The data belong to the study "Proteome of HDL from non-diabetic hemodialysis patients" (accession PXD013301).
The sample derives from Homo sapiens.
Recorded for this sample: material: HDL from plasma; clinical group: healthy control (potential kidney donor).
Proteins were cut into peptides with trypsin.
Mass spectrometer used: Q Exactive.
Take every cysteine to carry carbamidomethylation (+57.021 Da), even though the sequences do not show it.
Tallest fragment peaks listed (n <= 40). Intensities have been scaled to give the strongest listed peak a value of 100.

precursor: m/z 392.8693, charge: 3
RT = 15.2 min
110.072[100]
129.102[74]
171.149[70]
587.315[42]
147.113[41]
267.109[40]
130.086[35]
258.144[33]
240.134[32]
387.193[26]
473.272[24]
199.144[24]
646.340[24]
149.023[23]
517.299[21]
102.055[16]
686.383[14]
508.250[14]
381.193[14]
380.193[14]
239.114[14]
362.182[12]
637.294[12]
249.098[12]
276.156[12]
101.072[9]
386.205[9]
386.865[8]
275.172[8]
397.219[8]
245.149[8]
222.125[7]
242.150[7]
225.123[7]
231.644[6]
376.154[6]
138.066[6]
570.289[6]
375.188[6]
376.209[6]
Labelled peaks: 147.113 y1, 276.156 y2, 517.299 y4, 387.193 b6 2+, 129.102 y1-H2O, 130.086 y1-NH3, 258.144 y2-H2O, 386.205 y3-H2O, 240.134 b2-NH3, 245.149 b4-H2O 2+, 101.072 a1, 386.865 prec-H2O 3+, 102.055 imm(E), 110.072 imm(H)
Putative peptide: QKLHELQEK, carrying an aluminium ion in place of three protons (+23.958 Da) at an undetermined site
Reliability: probable, 90%
Protein: Apolipoprotein A-I (APOA1, P02647); Position in protein: 156-164; Taxon: Homo sapiens; Observed mass: 1175.586 Da